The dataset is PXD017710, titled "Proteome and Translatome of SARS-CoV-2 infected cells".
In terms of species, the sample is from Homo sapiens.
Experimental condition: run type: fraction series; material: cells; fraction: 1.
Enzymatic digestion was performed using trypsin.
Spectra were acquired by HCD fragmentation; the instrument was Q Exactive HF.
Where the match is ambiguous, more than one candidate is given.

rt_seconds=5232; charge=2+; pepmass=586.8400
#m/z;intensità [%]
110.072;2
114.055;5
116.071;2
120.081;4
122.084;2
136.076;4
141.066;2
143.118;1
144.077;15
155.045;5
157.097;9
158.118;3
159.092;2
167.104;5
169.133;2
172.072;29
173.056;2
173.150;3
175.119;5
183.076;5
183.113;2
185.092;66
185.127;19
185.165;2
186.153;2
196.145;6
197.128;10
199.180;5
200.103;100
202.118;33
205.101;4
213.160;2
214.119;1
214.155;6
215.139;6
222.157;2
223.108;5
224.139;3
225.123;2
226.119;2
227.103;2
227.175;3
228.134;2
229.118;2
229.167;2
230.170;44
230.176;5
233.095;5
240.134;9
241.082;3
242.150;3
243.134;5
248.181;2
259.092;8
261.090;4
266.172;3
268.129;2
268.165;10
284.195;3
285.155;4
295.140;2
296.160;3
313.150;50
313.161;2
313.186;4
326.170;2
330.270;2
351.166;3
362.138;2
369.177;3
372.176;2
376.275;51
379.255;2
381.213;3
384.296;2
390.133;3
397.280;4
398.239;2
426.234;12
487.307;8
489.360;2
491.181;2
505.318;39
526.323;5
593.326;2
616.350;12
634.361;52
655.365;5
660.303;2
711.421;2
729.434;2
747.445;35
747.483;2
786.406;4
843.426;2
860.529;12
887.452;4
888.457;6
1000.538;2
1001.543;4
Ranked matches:
  (+42.01)-AAQLLEEK(+229.16): 0.99
Elemental formula: C49[13C]4H90N11[15N]O17
Theoretical neutral mass: 1171.6651 Da
Intensity explained: 64%
Bonds covered: 7 of 7
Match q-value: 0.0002
From protein: E3 ubiquitin-protein ligase TRIM65 (TRIM65, Q6PJ69)
Precursor neutral mass: 1171.665 Da
Order not shown by the fragments: none
Annotated peaks: b1 (114.055); a2 (157.097); b2 (185.092); int(LL-CO) (199.180); int(AQ) (200.103); int(QL-CO) (214.155); int(LE-CO) (215.139); int(LE-H2O) (225.123); int(LL) (227.175); whole tag (230.170); int(EE-H2O) (241.082); int(QL) (242.150); int(LE) (243.134); int(EE) (259.092); a3 (285.155); b3-H2O (295.140); b3 (313.150); int(AQL) (313.186); int(LEE) (372.176); y1 (376.275); a4 (398.239); b4 (426.234); y2-H2O (487.307); y2 (505.318); y3-H2O (616.350); y3 (634.361); y4-H2O (729.434); y4 (747.445); y5 (860.529)